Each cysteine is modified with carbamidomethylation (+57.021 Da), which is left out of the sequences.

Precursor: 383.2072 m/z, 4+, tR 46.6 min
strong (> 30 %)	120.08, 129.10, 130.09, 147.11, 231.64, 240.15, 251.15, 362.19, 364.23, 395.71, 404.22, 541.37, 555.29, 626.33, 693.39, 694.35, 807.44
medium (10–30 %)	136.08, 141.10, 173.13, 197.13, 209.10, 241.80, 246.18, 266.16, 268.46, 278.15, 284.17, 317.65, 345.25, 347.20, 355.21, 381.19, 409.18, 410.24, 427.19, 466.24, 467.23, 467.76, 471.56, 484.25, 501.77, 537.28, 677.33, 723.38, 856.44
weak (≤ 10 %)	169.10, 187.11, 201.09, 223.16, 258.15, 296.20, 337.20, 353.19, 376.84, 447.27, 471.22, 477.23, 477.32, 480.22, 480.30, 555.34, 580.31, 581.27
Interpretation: ILHLTDNPAAEAHK
Confidence: 99%
Modified residues: none | Chemical formula: C67H108N20O21 | Explained intensity: 60%
Ions assigned:
129.10: y1-H2O+
130.09: y1-NH3+
141.10: int(PA-CO)
147.11: y1+
169.10: int(PA)
201.09: int(AE)
209.10: int(AH)
223.16: int(LH-CO)
241.80: y7+++
251.15: int(LH)
266.16: y2-H2O+
278.15: y5++
284.17: y2+
337.20: y3-H2O+
347.20: b6++
353.19: y7-H2O++
355.21: y3+
362.19: y7++
364.23: b3+
395.71: b7-NH3++
404.22: b7++
409.18: int(AEAH)
466.24: y4-H2O+
477.32: b4+
484.25: y4+
537.28: y5-H2O+
555.29: y5+
626.33: y6+
693.39: b6+
723.38: y7+
807.44: b7+

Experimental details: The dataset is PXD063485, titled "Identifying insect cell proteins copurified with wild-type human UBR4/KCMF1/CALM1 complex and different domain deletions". The sample analysed here came from Trichoplusia ni. Enzymatic digestion was performed using trypsin. Tandem mass spectra were obtained on Orbitrap Exploris 480 by means of HCD fragmentation.